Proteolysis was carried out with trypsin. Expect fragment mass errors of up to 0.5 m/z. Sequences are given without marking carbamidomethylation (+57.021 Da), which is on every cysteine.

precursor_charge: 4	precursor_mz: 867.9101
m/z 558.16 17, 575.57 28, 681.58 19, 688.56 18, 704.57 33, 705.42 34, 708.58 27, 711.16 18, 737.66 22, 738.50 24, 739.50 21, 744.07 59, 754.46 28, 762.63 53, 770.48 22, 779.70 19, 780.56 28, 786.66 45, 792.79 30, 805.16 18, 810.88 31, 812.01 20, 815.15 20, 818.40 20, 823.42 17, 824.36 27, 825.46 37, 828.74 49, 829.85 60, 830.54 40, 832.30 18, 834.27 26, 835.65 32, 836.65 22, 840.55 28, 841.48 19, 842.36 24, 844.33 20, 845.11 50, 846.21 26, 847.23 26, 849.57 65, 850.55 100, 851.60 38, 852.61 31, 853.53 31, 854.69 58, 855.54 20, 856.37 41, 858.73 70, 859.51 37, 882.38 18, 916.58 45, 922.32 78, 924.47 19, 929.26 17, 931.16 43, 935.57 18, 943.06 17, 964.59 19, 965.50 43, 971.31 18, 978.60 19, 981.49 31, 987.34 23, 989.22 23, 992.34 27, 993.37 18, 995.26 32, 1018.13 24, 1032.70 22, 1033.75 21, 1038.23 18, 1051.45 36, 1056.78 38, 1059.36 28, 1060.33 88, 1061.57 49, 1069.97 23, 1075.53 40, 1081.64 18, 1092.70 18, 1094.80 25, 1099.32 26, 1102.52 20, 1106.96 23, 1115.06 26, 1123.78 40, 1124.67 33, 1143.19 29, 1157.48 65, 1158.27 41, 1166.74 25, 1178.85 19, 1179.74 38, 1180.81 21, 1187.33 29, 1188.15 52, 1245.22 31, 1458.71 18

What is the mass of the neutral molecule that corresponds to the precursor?
M = (m/z − 1.00728) × 4 = 3467.611 Da.

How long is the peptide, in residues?
It contains 29 residues.

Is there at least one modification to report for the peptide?
Yes - oxidation on M24.

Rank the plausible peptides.
INQMAFYILQEQETAMAAEKDNTM[+15.9949]YTEIR
Estimated probability: 98%
Also possible: none

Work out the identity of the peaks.
  1188.15 y20++
  845.11 y14++
  931.16 y16++
  705.42 b6+
  995.26 y17++ or y25+++
  981.49 b8+
  708.58 y11++
  558.16 b5+
  929.26 y7+

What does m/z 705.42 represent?
For m/z 705.42, the assignment is b6+: the first 6 residues (INQMAF), charge 1+.